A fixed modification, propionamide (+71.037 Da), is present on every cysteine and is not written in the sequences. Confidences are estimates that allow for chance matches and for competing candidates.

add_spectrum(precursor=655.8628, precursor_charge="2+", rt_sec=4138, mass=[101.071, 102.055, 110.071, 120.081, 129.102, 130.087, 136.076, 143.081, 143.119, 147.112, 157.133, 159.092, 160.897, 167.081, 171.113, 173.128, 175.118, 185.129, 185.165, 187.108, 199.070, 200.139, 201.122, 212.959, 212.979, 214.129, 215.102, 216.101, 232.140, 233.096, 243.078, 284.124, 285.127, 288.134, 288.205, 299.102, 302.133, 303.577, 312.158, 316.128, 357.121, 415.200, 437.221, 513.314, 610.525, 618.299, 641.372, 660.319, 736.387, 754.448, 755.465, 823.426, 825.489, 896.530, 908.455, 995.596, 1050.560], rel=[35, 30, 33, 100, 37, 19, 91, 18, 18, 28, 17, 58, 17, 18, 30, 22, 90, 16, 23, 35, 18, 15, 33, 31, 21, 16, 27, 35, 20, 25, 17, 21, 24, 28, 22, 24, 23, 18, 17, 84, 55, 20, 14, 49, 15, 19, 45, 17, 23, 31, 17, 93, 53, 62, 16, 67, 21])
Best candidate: WEVAALQPQLR
P(correct): 99%
Modified residues: none | Error: -2.5 ppm | Matched intensity: 36% | Bond coverage: 8 of 10 | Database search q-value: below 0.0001 | Neutral mass: 1309.711 Da
Assigned peaks: imm Q = 101.07 | imm E = 102.06 | imm W = 159.09 | y1 = 175.12 | a2 = 288.13 | y2 = 288.21 | b2 = 316.13 | b3 = 415.20 | y4 = 513.31 | y5 = 641.37 | y6 = 754.45 | y7 = 825.49 | y8 = 896.53 | y9 = 995.60

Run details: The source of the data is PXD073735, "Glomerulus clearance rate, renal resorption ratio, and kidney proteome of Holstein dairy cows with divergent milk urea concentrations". Organism: Bos taurus. The proteins were cleaved with trypsin. MS instrument: Q Exactive HF.